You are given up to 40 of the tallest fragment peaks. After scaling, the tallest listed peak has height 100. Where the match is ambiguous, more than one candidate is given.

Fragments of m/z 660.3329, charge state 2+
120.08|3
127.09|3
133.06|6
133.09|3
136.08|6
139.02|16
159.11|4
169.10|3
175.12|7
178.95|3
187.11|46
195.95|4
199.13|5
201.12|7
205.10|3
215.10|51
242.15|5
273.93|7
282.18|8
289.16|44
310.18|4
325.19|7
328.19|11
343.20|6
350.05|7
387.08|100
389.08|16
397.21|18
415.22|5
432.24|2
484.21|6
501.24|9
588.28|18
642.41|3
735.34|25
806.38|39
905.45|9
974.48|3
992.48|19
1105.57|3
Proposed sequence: DVLSVAFSPDNR (prob. 0.99)
Molecular formula: C57H90N16O20
Theoretical neutral mass: 1318.6517 Da
Share of listed intensity explained: 59%
Backbone bonds with an ion: 9 of 11
Species: Salpingoeca rosetta
Order not fixed by the main ion series: D1-V2, P9-D10
Fragment ions:
m/z 120.08: immonium F
m/z 175.12: y1
m/z 187.11: a2
m/z 201.12: internal-LS
m/z 215.10: b2
m/z 289.16: y2
m/z 310.18: b3-H2O
m/z 328.19: b3
m/z 397.21: b4-H2O
m/z 415.22: b4
m/z 484.21: y4-NH3
m/z 501.24: y4
m/z 588.28: y5
m/z 735.34: y6
m/z 806.38: y7
m/z 905.45: y8
m/z 992.48: y9
m/z 1105.57: y10

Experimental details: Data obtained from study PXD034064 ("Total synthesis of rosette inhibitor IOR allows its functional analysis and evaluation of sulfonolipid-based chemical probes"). The proteins had been digested by trypsin.